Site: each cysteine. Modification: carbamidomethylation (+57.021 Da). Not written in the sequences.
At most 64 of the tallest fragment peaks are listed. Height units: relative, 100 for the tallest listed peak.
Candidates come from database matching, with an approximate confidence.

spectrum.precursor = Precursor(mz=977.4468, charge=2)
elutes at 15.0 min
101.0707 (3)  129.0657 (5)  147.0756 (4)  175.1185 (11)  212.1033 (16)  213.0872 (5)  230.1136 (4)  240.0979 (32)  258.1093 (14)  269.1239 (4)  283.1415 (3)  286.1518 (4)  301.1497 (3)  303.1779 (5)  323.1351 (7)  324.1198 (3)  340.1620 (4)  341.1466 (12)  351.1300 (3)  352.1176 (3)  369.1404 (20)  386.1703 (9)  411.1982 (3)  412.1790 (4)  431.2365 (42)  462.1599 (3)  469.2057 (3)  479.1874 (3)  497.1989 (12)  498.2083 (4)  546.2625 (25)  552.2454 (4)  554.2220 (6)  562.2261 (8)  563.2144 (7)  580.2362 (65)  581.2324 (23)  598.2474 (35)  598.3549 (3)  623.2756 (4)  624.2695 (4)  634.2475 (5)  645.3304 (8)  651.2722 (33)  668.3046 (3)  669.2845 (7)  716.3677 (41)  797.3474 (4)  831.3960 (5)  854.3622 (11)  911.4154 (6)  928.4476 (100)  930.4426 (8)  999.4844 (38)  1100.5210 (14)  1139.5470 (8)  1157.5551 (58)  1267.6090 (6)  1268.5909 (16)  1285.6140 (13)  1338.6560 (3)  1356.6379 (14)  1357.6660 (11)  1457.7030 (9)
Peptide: [Gln->pyro-Glu]-QQEQTAQGTAPDAVDQQR
Probability correct: 0.99
Mods: cyclisation to pyroglutamate on the N-terminus
Formula: C78H124N26O33
Precursor error: -1.7 ppm
Explained intensity: 82%
Backbone bonds with an ion: 16 of 17
Protein's organism: Mus musculus
Precursor neutral mass: 1952.879 Da
Order taken from the database: Q1-Q2
Assigned peaks:
101.0707	immonium Q
175.1185	y1
212.1033	a2
213.0872	PD internal
230.1136	QT internal
240.0979	b2
258.1093	QE internal
283.1415	QTA-H2O internal
286.1518	y2-NH3
301.1497	QTA internal
303.1779	y2
341.1466	a3
351.1300	b3-H2O
352.1176	b3-NH3
369.1404	b3
431.2365	y3
469.2057	a4
479.1874	b4-H2O
497.1989	b4
546.2625	y4
580.2362	b5-H2O
598.2474	b5
645.3304	y5
651.2722	b6-H2O
669.2845	b6
716.3677	y6
797.3474	b7
831.3960	y7
854.3622	b8
911.4154	y8-NH3
928.4476	y8
999.4844	y9
1139.5470	y11-H2O
1157.5551	y11
1267.6090	y12-H2O
1268.5909	y12-NH3
1285.6140	y12
1356.6379	y13
1457.7030	y14

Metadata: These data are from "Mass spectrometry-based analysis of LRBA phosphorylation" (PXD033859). Sample organism: Mus musculus. Myc-tagged LRBA was overexpressed with the vasopressin V2 receptor in HEK293T cells and treated with the V2R agonist dDAVP or vehicle. LRBA was pulled down, gel-separated and digested with different proteases to map phosphorylation sites. Sample conditions: strain: HEK293T; extract: trypsin digest. The peptides come from proteins digested with trypsin. Spectrometer: Orbitrap Fusion Lumos.